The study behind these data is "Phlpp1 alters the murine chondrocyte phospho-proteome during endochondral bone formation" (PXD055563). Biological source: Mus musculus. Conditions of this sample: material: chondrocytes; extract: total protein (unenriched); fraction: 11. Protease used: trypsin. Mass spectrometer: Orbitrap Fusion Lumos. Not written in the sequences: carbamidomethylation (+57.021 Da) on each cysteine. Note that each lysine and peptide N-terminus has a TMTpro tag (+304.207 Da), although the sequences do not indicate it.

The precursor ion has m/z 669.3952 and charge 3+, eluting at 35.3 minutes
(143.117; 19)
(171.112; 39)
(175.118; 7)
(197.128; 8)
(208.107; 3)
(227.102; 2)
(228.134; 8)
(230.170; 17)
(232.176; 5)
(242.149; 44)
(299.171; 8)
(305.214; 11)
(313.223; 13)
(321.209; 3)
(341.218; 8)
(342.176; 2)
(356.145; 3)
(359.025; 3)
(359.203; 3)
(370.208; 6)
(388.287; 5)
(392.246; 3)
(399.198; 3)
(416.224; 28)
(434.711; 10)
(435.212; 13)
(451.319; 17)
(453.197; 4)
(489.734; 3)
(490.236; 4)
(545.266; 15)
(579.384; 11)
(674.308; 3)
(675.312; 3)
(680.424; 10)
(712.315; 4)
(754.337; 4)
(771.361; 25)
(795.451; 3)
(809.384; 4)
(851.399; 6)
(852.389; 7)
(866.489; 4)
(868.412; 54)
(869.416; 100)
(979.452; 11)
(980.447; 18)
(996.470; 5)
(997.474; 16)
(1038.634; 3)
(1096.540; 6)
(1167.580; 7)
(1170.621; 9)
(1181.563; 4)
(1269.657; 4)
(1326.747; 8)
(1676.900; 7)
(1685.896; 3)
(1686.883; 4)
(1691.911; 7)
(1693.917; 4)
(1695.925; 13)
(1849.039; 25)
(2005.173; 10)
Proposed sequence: KQSSTADTQK
Estimated confidence: 90%
Mods: only the fixed ones
Molecular formula: C67[13C]21H151N17[15N]6O28
Theoretical neutral mass: 2005.1626 Da
Precursor error: +0.6 ppm
Bonds covered: 5 of 9
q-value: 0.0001
Observed mass: 2005.164 Da
Stretches of unproven order: Q2-T5, T8-Q9
Labelled peaks:
451.319,y1
680.424,y3
795.451,y4
866.489,y5
1269.657,y9
1326.747,b7
305.214,tag ion